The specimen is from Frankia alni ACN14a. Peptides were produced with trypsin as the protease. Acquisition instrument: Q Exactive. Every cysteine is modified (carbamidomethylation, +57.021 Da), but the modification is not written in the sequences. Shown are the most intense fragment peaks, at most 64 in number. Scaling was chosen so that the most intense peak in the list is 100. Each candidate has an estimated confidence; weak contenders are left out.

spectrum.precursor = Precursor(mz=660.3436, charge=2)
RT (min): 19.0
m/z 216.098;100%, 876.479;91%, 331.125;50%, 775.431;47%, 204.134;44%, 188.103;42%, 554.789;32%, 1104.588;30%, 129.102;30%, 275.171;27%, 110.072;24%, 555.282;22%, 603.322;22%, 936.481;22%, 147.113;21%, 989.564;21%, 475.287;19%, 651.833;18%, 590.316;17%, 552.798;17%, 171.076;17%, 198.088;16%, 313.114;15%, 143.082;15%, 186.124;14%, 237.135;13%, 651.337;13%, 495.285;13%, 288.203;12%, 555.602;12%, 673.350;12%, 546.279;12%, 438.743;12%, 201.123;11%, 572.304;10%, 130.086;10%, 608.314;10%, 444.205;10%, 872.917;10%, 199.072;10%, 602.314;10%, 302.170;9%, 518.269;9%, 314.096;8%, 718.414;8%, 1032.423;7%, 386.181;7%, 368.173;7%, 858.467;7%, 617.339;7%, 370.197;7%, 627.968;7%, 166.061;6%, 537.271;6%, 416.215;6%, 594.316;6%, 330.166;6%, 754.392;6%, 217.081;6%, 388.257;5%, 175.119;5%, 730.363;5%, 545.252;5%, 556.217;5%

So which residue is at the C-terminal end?
Lysine, symbol K.

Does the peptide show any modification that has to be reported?
No modification to report.

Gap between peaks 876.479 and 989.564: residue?
Spacing 113.085 -> leucine or isoleucine (L/I), residue mass 113.084.

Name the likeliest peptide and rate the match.
NTDITGKDSLAGK - very high

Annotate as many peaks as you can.
y_1-H2O (129.102); y_1-NH3 (130.086); y_1 (147.113); y_2-H2O (186.124); a_2 (188.103); b_2-H2O (198.088); b_2-NH3 (199.072); int(SL) (201.123); y_2 (204.134); b_2 (216.098); int(TD) (217.081); y_3 (275.171); b_3-H2O (313.114); b_3-NH3 (314.096); int(TDI) (330.166); b_3 (331.125); y_4 (388.257); a_4 (416.215); y_9 2+ (438.743); b_4 (444.205); y_5 (475.287); y_10 2+ (495.285); b_5 (545.252); y_11 2+ (552.798); y_6-H2O (572.304); y_6 (590.316); y_12-H2O 2+ (594.316); y_12 2+ (603.322); precursor-H2O 2+ (651.337); precursor-NH3 2+ (651.833); y_7 (718.414); y_8 (775.431); y_9-H2O (858.467); y_9 (876.479); y_10 (989.564); y_11 (1104.588)

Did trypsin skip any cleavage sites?
1 in total, after K7.

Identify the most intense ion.
The signal at m/z 216.098 corresponds to b_2, namely the first 2 residues (NT), charge 1+.

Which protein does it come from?
Glutamate binding protein of ABC transporter system (FRAAL5714, Q0RDX0), residues 190 to 202.

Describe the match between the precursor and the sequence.
Expected m/z 660.3437; deviation -0.2 ppm.